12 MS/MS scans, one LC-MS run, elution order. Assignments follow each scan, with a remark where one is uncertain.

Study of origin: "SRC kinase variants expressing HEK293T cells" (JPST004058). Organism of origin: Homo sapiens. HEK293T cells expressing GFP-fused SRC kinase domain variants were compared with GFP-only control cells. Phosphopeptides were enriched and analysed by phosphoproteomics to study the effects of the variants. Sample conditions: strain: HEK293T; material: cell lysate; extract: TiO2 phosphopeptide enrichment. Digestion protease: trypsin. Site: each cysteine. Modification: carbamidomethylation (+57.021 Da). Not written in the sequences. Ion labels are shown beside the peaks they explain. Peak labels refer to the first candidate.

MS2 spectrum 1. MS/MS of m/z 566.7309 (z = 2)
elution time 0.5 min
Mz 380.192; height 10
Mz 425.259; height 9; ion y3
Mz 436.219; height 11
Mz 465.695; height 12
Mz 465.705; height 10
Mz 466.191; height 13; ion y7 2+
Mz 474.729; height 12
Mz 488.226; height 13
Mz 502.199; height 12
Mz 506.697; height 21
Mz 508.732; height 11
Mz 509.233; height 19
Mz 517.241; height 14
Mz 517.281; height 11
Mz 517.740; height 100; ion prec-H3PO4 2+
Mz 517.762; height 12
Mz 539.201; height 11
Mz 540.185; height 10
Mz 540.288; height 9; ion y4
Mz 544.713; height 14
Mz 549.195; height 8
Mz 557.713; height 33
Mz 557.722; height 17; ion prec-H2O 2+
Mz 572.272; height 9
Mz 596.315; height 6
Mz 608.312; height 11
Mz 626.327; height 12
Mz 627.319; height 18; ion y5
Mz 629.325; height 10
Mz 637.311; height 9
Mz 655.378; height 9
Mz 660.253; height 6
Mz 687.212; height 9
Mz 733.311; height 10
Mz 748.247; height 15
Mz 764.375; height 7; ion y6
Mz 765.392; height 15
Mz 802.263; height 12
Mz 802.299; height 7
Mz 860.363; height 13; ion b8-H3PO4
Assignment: SNS[Phospho]HSDHIR (85%); S[Phospho]NSHSDHIR (15%)
The site of the modification is ambiguous.
Explained intensity: 32%
Bond coverage: 5 of 8
Species: Homo sapiens

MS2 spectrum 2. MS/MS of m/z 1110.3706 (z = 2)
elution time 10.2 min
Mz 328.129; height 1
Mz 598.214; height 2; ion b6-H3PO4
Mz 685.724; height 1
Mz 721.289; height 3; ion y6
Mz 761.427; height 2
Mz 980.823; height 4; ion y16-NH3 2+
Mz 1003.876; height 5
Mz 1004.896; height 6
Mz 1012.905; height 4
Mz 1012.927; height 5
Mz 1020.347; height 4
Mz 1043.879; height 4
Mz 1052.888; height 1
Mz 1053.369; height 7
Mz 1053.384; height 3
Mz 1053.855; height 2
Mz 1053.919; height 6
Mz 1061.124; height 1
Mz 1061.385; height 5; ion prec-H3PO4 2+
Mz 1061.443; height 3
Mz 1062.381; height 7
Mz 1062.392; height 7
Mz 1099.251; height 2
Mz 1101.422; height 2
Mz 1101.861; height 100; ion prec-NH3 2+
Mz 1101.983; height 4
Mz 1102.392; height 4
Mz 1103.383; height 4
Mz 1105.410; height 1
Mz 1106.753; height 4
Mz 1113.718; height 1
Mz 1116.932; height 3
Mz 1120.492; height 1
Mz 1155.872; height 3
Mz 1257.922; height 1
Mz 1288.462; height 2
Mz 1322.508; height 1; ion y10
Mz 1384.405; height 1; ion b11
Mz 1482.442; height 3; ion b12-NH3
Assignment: QNGS[Phospho]NDSDRY[Phospho]SDNEEDSK (15%); QNGS[Phospho]NDSDRYS[Phospho]DNEEDSK (10%); QNGSNDS[Phospho]DRY[Phospho]SDNEEDSK (10%); QNGSNDSDRY[Phospho]S[Phospho]DNEEDSK (5%)
The site of the modification is ambiguous.

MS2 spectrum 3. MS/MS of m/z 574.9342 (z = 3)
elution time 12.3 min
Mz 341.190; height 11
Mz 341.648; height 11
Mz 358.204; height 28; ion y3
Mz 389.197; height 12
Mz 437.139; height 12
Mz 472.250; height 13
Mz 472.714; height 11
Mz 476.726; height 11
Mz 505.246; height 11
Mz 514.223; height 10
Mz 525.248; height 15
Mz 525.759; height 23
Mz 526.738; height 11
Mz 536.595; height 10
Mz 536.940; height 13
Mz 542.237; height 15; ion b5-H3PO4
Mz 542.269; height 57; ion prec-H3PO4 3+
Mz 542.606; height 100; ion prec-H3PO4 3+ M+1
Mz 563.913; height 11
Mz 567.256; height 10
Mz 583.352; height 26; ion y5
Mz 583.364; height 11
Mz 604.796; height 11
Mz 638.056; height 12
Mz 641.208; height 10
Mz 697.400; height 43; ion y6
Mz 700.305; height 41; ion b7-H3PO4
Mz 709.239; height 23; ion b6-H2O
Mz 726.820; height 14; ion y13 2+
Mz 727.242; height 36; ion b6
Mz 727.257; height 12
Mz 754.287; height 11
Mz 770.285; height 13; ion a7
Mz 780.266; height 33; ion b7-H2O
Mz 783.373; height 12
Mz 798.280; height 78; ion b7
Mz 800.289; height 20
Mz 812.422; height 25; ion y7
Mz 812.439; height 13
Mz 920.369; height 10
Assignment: RNSS[Phospho]DSAIDNPKPNK (55%); RNS[Phospho]SDSAIDNPKPNK (45%)
The site of the modification is ambiguous.
Species: Homo sapiens

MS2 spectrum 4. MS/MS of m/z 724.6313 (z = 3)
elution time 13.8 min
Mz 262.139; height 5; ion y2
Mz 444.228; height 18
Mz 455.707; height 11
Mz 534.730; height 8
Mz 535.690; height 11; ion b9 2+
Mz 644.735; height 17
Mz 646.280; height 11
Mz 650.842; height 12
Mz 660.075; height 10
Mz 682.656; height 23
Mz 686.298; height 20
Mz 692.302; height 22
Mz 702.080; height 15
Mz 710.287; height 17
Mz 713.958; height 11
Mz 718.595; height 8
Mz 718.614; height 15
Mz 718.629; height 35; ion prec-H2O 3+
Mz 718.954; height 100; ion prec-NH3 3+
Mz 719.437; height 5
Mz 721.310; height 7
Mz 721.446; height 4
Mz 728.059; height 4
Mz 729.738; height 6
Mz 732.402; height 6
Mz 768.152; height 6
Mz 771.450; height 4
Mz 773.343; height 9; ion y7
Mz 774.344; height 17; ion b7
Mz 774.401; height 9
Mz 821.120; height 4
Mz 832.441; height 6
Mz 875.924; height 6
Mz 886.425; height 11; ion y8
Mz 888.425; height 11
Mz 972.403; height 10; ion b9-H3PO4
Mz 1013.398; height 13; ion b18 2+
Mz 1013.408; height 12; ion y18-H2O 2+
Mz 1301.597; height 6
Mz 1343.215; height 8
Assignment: QRGSETDT[Phospho]DSEIHESASDK (45%); QRGSETDTDS[Phospho]EIHESASDK (25%); QRGS[Phospho]ETDTDSEIHESASDK (15%); QRGSET[Phospho]DTDSEIHESASDK (5%)
The site of the modification is ambiguous.
Species: Homo sapiens

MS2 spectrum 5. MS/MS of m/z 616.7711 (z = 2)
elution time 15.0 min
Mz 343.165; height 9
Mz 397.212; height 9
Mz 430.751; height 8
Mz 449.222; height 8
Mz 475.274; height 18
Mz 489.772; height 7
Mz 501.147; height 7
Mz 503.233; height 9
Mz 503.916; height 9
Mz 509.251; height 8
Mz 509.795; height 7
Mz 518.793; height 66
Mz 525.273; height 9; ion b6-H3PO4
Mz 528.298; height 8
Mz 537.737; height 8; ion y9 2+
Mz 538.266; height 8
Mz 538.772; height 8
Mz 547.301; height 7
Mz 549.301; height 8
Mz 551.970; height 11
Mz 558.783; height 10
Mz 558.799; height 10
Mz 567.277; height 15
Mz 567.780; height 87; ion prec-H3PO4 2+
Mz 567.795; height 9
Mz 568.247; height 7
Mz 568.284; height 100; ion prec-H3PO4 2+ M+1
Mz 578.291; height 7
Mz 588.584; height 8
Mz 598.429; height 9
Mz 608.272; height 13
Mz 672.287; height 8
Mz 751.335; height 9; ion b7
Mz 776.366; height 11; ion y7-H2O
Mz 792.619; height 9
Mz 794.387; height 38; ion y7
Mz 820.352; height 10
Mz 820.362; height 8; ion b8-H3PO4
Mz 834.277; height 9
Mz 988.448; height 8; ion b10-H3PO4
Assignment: SALS[Phospho]PSKS[Phospho]PAK (90%)
Explained intensity: 45%
Bond coverage: 3 of 10

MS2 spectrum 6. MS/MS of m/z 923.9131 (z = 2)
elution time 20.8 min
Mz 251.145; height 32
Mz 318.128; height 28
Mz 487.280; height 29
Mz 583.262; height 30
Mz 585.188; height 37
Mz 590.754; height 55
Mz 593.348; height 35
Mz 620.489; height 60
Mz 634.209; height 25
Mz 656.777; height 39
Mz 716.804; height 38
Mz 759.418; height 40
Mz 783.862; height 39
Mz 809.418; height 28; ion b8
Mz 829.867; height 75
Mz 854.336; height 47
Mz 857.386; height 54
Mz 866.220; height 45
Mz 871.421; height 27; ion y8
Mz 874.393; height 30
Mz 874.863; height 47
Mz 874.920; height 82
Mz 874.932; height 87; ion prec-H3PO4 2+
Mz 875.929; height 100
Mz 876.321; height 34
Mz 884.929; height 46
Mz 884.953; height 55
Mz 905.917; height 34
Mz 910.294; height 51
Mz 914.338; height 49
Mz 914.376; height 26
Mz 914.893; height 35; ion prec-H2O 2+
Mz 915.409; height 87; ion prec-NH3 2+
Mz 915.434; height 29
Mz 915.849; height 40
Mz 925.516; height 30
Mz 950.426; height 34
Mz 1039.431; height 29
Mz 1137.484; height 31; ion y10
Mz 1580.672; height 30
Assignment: HLSTPSSVS[Phospho]PEPQDSAK (60%)

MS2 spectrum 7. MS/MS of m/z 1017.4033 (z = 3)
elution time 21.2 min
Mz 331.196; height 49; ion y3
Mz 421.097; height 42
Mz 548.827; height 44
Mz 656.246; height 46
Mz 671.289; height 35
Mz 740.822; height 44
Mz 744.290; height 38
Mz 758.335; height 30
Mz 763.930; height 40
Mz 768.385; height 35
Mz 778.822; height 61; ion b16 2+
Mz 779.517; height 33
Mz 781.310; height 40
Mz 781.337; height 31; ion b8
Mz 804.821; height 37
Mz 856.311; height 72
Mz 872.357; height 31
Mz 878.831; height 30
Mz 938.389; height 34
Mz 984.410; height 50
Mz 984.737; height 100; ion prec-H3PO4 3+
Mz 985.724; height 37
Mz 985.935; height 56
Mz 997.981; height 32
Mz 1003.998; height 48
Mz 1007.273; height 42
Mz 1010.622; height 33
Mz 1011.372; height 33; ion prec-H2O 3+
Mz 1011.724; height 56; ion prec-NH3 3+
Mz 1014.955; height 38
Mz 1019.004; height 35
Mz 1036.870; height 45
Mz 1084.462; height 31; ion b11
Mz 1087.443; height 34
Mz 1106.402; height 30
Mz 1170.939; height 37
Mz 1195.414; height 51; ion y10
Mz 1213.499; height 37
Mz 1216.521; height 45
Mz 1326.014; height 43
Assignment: ASHPTAESSSEQGASEADIDSDS[Phospho]GYCSPK (25%); ASHPTAESSSEQGASEADIDS[Phospho]DSGYCSPK (15%); ASHPTAESSSEQGASEADIDSDSGY[Phospho]CSPK (10%); ASHPTAESSSEQGASEADIDSDSGYCS[Phospho]PK (5%)
The site of the modification is ambiguous.

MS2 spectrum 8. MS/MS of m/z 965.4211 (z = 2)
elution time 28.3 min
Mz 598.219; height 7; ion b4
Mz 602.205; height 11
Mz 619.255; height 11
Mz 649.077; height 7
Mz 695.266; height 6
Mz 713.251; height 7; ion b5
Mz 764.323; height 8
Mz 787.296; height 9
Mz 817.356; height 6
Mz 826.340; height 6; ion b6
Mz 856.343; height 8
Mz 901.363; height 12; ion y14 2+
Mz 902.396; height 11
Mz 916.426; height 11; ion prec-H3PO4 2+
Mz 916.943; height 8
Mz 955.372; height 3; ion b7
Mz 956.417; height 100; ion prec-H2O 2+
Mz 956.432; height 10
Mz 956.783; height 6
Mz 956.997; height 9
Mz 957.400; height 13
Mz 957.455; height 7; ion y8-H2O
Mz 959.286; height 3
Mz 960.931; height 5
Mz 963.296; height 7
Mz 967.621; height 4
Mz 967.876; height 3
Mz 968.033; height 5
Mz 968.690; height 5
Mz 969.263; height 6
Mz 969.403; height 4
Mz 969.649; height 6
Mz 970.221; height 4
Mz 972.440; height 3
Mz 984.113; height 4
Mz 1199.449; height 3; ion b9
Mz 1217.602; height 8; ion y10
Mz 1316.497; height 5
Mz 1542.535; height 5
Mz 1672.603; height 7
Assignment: KPEY[Phospho]DLEEDDQEVLK (90%)
Explained intensity: 45%
Bond coverage: 6 of 14
Species: Homo sapiens

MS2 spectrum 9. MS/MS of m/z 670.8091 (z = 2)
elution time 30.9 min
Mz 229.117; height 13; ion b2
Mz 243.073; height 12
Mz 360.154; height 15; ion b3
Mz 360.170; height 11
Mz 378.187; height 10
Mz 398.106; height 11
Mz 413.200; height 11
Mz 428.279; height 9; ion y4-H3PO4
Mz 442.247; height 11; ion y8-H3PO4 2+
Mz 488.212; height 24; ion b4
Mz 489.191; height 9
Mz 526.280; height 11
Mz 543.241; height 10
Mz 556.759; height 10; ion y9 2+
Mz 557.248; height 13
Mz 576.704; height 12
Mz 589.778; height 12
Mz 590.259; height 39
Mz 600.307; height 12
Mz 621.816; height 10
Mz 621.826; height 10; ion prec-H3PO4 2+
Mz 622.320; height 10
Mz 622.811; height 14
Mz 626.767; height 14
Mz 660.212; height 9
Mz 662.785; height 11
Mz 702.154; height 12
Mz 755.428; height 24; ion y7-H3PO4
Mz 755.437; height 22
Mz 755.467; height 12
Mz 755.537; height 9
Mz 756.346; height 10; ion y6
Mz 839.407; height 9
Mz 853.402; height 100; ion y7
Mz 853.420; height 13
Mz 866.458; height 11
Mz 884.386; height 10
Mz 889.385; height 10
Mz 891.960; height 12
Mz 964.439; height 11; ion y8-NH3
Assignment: VEMQPTELVS[Phospho]K (95%); VEMQPT[Phospho]ELVSK (5%)
The site of the modification is ambiguous.
Explained intensity: 39%
Bond coverage: 4 of 10
Species: Homo sapiens

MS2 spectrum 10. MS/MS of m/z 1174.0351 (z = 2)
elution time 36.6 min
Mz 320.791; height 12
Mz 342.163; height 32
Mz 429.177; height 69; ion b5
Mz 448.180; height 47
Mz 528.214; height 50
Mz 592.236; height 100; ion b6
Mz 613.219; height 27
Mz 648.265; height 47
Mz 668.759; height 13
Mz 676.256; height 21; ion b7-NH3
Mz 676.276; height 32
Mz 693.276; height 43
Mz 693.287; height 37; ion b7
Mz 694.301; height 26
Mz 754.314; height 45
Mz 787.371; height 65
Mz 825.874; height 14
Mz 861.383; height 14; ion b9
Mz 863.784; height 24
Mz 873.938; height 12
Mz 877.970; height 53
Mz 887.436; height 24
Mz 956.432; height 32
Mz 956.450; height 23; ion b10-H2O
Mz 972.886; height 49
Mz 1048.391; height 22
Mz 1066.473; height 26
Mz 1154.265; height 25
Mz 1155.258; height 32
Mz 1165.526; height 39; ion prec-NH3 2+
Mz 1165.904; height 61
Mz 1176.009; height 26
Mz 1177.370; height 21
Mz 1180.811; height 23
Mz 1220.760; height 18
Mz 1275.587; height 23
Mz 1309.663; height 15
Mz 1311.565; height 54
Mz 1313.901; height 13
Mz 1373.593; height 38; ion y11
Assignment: EAGGNYTPALTEQEVY[Phospho]AQVAR (80%); EAGGNYTPALT[Phospho]EQEVYAQVAR (10%)
The site of the modification is ambiguous.
Species: Homo sapiens

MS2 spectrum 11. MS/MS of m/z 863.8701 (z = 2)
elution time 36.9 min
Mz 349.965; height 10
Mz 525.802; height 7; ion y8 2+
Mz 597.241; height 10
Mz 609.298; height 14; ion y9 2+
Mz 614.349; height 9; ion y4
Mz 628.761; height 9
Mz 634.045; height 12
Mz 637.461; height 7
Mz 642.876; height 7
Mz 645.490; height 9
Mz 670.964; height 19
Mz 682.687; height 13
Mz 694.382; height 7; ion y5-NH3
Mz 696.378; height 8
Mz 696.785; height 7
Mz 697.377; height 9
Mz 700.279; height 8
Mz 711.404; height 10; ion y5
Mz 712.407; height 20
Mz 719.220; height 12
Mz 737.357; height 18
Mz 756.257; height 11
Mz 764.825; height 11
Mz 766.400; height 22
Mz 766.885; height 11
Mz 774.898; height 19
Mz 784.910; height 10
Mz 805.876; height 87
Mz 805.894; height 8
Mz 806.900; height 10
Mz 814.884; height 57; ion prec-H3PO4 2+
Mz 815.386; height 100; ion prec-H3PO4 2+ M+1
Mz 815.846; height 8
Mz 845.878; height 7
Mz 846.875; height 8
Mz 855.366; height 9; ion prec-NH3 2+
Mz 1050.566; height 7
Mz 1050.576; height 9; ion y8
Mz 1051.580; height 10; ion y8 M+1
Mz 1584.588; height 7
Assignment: SSPAS[Phospho]S[Phospho]PELPWRPR (35%); SS[Phospho]PASS[Phospho]PELPWRPR (35%); S[Phospho]SPASS[Phospho]PELPWRPR (15%)
The site of the modification is ambiguous.
Species: Homo sapiens

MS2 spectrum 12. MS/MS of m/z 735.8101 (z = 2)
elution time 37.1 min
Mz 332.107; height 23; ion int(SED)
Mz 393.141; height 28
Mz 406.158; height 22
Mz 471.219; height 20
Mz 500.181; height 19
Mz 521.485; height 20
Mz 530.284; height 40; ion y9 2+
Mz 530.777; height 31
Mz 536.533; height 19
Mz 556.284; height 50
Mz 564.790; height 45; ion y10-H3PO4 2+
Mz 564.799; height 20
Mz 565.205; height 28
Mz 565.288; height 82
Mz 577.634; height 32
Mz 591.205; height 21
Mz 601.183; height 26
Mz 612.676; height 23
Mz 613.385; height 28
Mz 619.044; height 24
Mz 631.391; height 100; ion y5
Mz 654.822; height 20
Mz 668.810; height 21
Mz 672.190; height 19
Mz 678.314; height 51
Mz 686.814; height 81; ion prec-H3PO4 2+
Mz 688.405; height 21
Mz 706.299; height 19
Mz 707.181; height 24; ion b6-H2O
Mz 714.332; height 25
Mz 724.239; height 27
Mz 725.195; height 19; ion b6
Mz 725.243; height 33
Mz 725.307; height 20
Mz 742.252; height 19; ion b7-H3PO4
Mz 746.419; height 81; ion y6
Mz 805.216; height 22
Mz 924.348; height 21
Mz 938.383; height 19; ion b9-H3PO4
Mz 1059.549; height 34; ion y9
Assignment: EDS[Phospho]PSEDPVFLR (90%)
Explained intensity: 38%
Bond coverage: 3 of 11
Species: Homo sapiens